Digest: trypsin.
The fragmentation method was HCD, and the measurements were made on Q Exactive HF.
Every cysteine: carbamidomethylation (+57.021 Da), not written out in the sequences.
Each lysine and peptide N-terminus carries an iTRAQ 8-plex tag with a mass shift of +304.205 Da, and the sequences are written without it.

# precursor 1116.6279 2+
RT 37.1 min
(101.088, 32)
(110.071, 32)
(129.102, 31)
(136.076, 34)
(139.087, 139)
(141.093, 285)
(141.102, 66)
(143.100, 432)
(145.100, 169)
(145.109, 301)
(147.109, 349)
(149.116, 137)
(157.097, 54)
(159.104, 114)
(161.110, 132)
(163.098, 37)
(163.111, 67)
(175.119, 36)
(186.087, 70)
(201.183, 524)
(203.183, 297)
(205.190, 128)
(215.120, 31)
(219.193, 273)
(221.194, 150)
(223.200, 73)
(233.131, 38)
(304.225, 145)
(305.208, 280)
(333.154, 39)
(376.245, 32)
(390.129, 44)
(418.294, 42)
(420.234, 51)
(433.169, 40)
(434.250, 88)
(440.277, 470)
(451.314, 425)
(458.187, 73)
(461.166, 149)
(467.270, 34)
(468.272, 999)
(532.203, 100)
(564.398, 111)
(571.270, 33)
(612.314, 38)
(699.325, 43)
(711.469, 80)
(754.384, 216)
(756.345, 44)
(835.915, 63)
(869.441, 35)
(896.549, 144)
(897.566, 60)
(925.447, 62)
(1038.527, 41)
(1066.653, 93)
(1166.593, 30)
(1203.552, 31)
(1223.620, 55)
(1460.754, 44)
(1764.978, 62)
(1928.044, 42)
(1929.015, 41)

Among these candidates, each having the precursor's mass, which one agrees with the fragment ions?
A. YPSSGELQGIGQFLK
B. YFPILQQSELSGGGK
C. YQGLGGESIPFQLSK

Option A, YPSSGELQGIGQFLK. Looking at matched b and y ions, we get 11 for A, 3 for B and 3 for C.

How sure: 99%
Marked peaks:
- 136.076: Y immonium
- 305.208: cleaved tag
- 333.154: int. GQF
- 440.277: a1
- 451.314: y1
- 458.187: int. PSSGE
- 468.272: b1
- 564.398: y2
- 571.270: int. PSSGEL
- 711.469: y3
- 896.549: y5
- 925.447: b6
- 1038.527: b7
- 1066.653: y7
- 1166.593: b8
- 1223.620: b9
- 1764.978: y14